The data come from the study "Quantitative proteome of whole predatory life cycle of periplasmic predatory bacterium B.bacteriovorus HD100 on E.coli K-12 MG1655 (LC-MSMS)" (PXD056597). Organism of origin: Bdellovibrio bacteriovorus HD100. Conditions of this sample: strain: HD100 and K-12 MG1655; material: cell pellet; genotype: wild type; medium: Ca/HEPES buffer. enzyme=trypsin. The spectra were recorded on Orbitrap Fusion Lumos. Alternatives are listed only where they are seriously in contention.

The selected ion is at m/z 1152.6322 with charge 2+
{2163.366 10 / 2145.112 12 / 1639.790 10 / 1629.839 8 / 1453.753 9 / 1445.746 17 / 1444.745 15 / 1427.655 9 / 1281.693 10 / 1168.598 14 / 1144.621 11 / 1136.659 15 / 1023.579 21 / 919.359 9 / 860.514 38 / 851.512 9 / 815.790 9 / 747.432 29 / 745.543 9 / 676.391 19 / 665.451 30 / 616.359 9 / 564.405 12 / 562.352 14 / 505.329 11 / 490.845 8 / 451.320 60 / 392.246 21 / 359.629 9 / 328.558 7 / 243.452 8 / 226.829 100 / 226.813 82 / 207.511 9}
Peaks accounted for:
m/z 451.320: y(1)
m/z 564.405: y(2)
m/z 665.451: y(3)
m/z 851.512: y(5)
m/z 1168.598: y(8)
m/z 1281.693: y(9)
m/z 1444.745: y(10)
m/z 392.246: b(1)
m/z 505.329: b(2)
m/z 562.352: b(3)
m/z 676.391: b(4)
m/z 747.432: b(5)
m/z 860.514: b(6)
m/z 1023.579: b(7)
m/z 1136.659: b(8)
m/z 1453.753: b(11)
m/z 1445.746: y(10)+i
Best candidate: [TMTpro]-SLGNAIYLSDDADTIK[TMTpro] - 0.99
Mass error: -0.3 ppm | Explained intensity: 52% | Bond coverage: 12 of 15 | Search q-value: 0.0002 | Source protein: Tryptophan--tRNA ligase (trpS, Q6MQG1) | Protein positions: 200-215 | Organism: Bdellovibrio bacteriovorus | Precursor neutral mass: 2303.250 Da